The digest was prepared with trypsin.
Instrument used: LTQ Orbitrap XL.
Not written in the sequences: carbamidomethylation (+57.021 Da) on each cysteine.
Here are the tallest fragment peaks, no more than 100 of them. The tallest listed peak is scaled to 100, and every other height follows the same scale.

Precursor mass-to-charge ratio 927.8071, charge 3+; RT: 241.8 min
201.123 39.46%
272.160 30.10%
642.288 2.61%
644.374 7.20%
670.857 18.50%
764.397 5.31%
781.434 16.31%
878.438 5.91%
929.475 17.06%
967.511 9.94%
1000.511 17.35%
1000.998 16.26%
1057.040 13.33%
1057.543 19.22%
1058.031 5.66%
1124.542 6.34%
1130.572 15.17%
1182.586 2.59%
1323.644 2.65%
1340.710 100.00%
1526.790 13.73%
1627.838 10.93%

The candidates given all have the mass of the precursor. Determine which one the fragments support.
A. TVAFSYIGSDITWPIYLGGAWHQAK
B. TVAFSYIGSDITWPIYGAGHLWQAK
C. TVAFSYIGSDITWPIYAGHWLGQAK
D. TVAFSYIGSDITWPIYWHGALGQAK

TVAFSYIGSDITWPIYWHGALGQAK, listed as D. b and y ions that find a matching peak: 10 for A, 10 for B, 10 for C and 12 for D.

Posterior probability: 90%
Identified fragments: 201.12: b2 | 272.16: b3 | 644.37: y7 | 670.86: y12++ | 764.40: b7-H2O | 781.43: y8 | 967.51: y9 | 1000.51: y18++ | 1057.04: y19++ | 1057.54: y19++ 13C | 1124.54: b20-H2O++ | 1130.57: y10 | 1340.71: y12 | 1526.79: y13 | 1627.84: y14